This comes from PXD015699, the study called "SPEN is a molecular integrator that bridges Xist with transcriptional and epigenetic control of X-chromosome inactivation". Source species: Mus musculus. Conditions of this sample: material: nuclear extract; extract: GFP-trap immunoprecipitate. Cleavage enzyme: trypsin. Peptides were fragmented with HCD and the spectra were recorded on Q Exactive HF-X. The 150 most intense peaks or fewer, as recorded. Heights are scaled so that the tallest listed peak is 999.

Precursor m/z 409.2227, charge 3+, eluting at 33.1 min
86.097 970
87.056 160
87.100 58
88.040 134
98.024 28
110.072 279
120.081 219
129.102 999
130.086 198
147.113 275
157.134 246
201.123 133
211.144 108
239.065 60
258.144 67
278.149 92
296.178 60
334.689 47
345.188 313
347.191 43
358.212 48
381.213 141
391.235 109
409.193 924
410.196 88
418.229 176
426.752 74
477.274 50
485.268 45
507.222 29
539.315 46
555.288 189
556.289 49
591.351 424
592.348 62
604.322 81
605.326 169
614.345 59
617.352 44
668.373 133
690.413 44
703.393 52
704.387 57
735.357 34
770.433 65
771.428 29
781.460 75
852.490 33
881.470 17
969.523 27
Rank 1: NGTTALIHAAEK
Chance of being right: 0.99
Elemental formula: C52H88N16O18; Precursor mass error: +0.0 ppm; Intensity explained: 52%; Cleavages seen: 8 of 11; Species: Mus musculus; Observed mass: 1224.646 Da; Residues the ladder does not order: N1-T3, A10-E11
Fragment matches:
m/z 86.097: imm(L/I)
m/z 87.056: a1
m/z 87.100: imm(L/I) M+1
m/z 110.072: imm(H)
m/z 129.102: y1-H2O
m/z 130.086: y1-NH3
m/z 147.113: y1
m/z 258.144: y2-H2O
m/z 278.149: y5(2+)
m/z 334.689: y6(2+)
m/z 347.191: y3
m/z 391.235: y7(2+)
m/z 418.229: y4
m/z 426.752: y8(2+)
m/z 477.274: y9(2+)
m/z 555.288: y5
m/z 556.289: y5 M+1
m/z 668.373: y6
m/z 781.460: y7
m/z 852.490: y8